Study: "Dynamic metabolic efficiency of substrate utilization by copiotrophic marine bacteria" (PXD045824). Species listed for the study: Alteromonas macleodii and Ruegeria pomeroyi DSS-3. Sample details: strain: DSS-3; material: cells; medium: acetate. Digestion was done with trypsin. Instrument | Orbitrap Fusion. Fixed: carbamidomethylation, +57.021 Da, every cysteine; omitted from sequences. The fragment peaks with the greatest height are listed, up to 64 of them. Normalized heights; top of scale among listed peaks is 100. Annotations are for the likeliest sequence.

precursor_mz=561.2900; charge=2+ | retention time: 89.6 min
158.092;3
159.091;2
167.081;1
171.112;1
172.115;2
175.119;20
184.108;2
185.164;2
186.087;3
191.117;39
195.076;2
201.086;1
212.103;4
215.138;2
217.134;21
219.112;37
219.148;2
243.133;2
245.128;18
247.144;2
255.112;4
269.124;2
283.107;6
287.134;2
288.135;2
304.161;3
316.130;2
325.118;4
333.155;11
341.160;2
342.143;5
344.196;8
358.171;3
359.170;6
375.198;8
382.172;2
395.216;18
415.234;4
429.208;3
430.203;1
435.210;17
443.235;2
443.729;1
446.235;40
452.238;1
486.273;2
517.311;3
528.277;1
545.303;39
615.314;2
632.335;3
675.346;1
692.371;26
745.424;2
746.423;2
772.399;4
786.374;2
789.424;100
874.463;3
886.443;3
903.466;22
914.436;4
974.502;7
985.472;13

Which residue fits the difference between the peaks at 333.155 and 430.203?
Delta = 97.048; match: proline (P) (residue mass 97.053).

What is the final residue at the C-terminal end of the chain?
Arginine (R).

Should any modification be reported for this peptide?
No.

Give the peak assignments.
175.119  y1 +R
304.161  y2 +E
375.198  y3 +A
446.235  y4 +A
545.303  y5 +V
692.371  y6 +F
789.424  y7 +P
395.216  y7(2+)
903.466  y8 +N
452.238  y8(2+)
974.502  y9 +A
219.112  b2 +FA
333.155  b3 +N
430.203  b4 +P
158.092  y1-NH3
287.134  y2-NH3
358.171  y3-NH3
429.208  y4-NH3
528.277  y5-NH3
675.346  y6-NH3
772.399  y7-NH3
886.443  y8-NH3
443.235  y8-H2O(2+)
316.130  b3-NH3
191.117  a2
171.112  internal VA
184.108  internal NP-CO
186.087  internal AN
201.086  internal AE
212.103  internal NP
217.134  internal PF-CO
219.148  internal FV-CO
245.128  internal PF
247.144  internal FV
344.196  internal PFV
359.170  internal NPF
415.234  internal PFVA
486.273  internal PFVAA
615.314  internal PFVAAE

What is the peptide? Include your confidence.
1. FANPFVAAER	99%

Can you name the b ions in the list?
b2, b3 and b4.

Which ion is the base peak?
m/z 789.424 corresponds to y7, i.e. the last 7 residues (PFVAAER), charge 1+.